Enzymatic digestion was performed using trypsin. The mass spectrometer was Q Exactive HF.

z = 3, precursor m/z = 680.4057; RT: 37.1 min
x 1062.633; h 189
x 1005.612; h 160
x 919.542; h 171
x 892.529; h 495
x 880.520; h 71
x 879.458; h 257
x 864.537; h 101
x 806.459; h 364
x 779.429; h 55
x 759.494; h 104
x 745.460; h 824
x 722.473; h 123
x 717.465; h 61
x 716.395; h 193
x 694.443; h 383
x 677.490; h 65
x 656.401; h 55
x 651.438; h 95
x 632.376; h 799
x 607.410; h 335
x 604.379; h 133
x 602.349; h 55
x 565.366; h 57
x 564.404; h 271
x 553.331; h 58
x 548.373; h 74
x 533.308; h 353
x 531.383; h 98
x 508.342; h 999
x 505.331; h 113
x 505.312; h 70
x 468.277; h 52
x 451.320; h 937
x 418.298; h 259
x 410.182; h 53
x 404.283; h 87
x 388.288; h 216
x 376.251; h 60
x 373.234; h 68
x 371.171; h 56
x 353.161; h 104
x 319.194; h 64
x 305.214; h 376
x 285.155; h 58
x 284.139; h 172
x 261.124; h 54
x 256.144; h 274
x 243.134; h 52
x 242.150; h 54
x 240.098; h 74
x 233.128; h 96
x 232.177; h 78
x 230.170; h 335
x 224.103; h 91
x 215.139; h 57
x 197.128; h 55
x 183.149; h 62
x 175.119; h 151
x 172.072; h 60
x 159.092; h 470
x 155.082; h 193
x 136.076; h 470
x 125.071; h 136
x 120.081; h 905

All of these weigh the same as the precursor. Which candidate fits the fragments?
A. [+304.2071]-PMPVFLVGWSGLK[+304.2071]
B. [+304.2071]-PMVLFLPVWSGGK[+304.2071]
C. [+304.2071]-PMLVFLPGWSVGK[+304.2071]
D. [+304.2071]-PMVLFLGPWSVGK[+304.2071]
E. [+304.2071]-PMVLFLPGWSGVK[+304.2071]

Option D: [+304.2071]-PMVLFLGPWSVGK[+304.2071]. Matched b and y ions: 3 for A, 8 for B, 9 for C, 11 for D and 9 for E.

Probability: 99%
Peak assignments: imm F = 120.081, int GP = 155.082, imm W = 159.092, int PW-CO = 256.144, int PW = 284.139, tag ion = 305.214, int PWS-H2O = 353.161, int PWS = 371.171, y1 = 451.320, a2 = 505.312, y2 = 508.342, b2 = 533.308, a3 = 604.379, y3 = 607.410, b3 = 632.376, y4 = 694.443, a4 = 717.465, b4 = 745.460, a5 = 864.537, y5 = 880.520, b5 = 892.529, b6 = 1005.612, b7 = 1062.633